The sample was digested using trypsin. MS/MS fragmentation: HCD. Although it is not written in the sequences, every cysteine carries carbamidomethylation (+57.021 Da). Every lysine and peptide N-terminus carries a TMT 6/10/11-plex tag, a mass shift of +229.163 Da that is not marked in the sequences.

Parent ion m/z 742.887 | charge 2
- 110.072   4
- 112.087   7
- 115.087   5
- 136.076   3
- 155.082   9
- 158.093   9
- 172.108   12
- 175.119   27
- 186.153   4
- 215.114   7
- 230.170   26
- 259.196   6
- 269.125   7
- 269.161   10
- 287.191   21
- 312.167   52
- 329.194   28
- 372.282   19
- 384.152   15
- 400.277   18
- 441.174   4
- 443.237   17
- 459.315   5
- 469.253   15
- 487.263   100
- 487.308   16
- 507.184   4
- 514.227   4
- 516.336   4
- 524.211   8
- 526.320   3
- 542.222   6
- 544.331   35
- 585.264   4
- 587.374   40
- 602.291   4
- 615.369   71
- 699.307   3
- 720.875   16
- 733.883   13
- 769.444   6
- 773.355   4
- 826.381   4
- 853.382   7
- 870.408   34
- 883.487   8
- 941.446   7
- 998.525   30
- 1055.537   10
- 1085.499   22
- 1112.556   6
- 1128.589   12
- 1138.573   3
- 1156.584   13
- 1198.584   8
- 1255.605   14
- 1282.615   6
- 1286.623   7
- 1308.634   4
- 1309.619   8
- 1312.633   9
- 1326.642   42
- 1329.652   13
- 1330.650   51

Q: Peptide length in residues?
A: Its length is 14 residues.

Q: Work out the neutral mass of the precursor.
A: It is 1483.759 Da, since (m/z − 1.00728) × 2 gives that value.

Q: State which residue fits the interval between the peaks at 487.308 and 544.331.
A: The gap comes to 57.023. The residue that fits is glycine (G), residue mass 57.021.

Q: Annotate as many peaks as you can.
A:
  175.12 y1 +R
  329.19 y3 +PG
  487.26 y5 +GT
  602.29 y6 +D
  773.36 y8 +GN
  870.41 y9 +P
  941.45 y10 +A
  1085.50 y12 +SG
  1198.58 y13 +L
  287.19 b1 +G
  400.28 b2 +L
  487.31 b3 +S
  544.33 b4 +G
  615.37 b5 +A
  769.44 b7 +PG
  883.49 b8 +N
  1055.54 b10 +DG
  1156.58 b11 +T
  158.09 y1-NH3
  215.11 y2-NH3
  312.17 y3-NH3
  469.25 y5-H2O
  585.26 y6-NH3
  699.31 y7-NH3
  853.38 y9-NH3
  526.32 b4-H2O
  1138.57 b11-H2O
  259.20 a1
  372.28 a2
  459.32 a3
  516.34 a4
  587.37 a5
  1128.59 a11
  733.88 prec-H2O 2+
  155.08 internal PG
  269.13 internal PGN
  384.15 internal PGND
  441.17 internal PGNDG
  542.22 internal PGNDGT
  112.09 immonium R-NH3
  230.17 tag ion

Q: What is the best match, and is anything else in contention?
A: GLSGAPGNDGTPGR
Conf.: very high

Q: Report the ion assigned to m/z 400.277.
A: m/z 400.277 corresponds to b2, i.e. the first 2 residues (GL), charge 1+.

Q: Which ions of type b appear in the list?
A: b1, b2, b3, b4, b5, b7, b8, b10 and b11.

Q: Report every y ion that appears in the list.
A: y1, y3, y5, y6, y8, y9, y10, y12 and y13.

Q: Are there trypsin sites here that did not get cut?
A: No, none.